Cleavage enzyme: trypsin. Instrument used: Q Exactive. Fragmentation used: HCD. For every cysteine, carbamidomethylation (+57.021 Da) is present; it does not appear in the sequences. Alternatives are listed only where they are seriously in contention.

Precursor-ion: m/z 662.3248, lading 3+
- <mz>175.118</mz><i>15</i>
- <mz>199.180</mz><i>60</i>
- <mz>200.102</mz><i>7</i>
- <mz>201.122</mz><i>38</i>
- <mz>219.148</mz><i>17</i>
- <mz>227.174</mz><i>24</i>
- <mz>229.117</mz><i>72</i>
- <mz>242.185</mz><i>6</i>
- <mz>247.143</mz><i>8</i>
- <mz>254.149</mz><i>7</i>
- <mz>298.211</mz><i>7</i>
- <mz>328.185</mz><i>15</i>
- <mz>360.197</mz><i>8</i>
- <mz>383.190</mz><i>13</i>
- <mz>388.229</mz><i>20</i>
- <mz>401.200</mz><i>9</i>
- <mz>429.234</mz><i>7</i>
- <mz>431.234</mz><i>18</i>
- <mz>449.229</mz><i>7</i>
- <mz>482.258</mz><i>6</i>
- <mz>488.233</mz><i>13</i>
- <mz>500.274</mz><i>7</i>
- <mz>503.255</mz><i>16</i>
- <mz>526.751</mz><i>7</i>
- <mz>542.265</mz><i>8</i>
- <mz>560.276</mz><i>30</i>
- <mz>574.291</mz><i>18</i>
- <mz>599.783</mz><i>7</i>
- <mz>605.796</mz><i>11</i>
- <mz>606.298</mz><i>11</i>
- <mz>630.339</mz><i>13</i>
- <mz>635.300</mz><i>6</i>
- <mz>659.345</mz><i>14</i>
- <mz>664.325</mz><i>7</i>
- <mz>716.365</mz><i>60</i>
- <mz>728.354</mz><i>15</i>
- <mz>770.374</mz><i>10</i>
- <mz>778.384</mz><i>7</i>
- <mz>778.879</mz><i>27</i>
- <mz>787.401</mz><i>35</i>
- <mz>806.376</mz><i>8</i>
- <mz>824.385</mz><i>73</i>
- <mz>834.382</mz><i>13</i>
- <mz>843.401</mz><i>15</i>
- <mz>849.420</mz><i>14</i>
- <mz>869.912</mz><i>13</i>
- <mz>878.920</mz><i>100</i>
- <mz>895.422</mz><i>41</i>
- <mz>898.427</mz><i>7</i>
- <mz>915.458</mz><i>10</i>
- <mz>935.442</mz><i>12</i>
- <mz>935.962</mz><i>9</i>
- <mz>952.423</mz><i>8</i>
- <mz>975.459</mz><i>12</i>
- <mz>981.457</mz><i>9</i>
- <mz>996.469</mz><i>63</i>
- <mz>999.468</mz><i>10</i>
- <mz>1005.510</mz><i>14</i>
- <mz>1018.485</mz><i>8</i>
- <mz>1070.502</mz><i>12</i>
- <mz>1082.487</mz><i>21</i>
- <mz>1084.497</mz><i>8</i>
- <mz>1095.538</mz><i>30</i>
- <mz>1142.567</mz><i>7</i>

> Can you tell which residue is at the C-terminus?
Arginine, symbol R.

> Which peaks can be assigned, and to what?
ion	m/z
y1	175.118
a2	219.148
b2	247.143
y3	360.197
y4	431.234
y9-H2O++	449.229
b11-H2O++	526.751
b5	542.265
y5	560.276
b12++	599.783
b13++	635.300
y6	659.345
y7	716.365
y8	787.401
y18++	869.912
b9	898.427
y9	915.458
b10-H2O	981.457
b10	999.468
b11	1070.502

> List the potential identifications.
FVASHPMAGTAQAGVEAGQR, 99%
Probably mixed in: IIAETGAGQHGVATATVCAR, 3+, precursor 661.67. Ions: b2 227.174, b3 298.211, y5 606.298, y7 778.384, y8 849.420, y10 1005.510, y11 1142.567